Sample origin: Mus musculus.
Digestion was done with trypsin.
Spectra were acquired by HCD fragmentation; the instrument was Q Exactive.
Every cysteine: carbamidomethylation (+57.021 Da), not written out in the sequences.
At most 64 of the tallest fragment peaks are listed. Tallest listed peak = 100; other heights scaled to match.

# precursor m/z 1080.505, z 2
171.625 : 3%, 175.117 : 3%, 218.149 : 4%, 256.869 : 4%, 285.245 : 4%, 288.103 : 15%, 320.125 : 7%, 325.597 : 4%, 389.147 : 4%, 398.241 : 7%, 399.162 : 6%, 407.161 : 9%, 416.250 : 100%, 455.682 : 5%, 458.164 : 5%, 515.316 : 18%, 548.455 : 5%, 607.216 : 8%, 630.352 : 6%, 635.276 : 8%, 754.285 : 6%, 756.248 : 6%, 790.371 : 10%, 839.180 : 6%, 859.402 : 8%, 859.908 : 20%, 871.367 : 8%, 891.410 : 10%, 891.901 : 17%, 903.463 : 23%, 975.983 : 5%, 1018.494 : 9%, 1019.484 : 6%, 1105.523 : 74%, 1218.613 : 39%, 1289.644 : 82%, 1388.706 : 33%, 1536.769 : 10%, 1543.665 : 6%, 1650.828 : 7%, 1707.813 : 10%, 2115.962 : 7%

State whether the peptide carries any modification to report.
None.

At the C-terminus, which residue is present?
That is lysine (K).

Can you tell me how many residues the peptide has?
A total of 20 residues.

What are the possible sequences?
MSSFGDFVALSDICDVPTAK 99%

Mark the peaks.
218.149: y2
288.103: b3-H2O
320.125: FGD internal
389.147: DIC internal
398.241: y4-H2O
416.250: y4
515.316: y5
607.216: b6-H2O
630.352: y6
754.285: b7-H2O
790.371: y7
871.367: b8
903.463: y8
1018.494: y9
1105.523: y10
1218.613: y11
1289.644: y12
1388.706: y13
1650.828: y15
1707.813: y16

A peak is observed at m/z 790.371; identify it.
The peak at m/z 790.371 is y7: the last 7 residues (CDVPTAK), charge 1+.